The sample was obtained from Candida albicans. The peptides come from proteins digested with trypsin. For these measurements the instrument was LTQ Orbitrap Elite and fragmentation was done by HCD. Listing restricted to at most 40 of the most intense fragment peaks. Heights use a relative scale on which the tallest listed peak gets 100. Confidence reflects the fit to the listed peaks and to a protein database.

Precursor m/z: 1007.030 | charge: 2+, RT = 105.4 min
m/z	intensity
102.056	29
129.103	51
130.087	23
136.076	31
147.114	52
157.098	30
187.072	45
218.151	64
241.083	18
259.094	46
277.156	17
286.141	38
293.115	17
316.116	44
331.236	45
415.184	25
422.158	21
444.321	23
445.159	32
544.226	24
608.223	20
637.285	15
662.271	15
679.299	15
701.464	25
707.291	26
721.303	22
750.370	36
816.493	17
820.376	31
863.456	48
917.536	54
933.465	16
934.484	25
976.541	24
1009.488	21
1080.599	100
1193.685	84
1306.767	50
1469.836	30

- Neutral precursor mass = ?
  2012.045 Da, found by subtracting 1.00728 from the m/z and multiplying the difference by 2.

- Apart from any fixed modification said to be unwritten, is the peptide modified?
  No, none to report.

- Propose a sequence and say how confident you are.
  #1 VGEEEYLLYTDKEILAK: 0.99

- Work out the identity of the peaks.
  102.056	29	imm E
129.103	51	a2
130.087	23	y1-NH3
136.076	31	imm Y
147.114	52	y1
157.098	30	b2
187.072	45	int(GE)
218.151	64	y2
241.083	18	int(EE-H2O)
259.094	46	int(EE)
277.156	17	int(YL)
286.141	38	b3
293.115	17	int(EY)
316.116	44	int(GEE)
331.236	45	y3
415.184	25	b4
422.158	21	int(EEY)
444.321	23	y4
445.159	32	int(GEEE)
544.226	24	b5
608.223	20	unknown
637.285	15	unknown
662.271	15	unknown
679.299	15	a6
701.464	25	y6
707.291	26	b6
721.303	22	unknown
750.370	36	unknown
816.493	17	y7
820.376	31	b7
863.456	48	unknown
917.536	54	y8
933.465	16	b8
934.484	25	unknown
976.541	24	unknown
1009.488	21	unknown
1080.599	100	y9
1193.685	84	y10
1306.767	50	y11
1469.836	30	y12

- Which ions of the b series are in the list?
  b2, b3, b4, b5, b6, b7 and b8.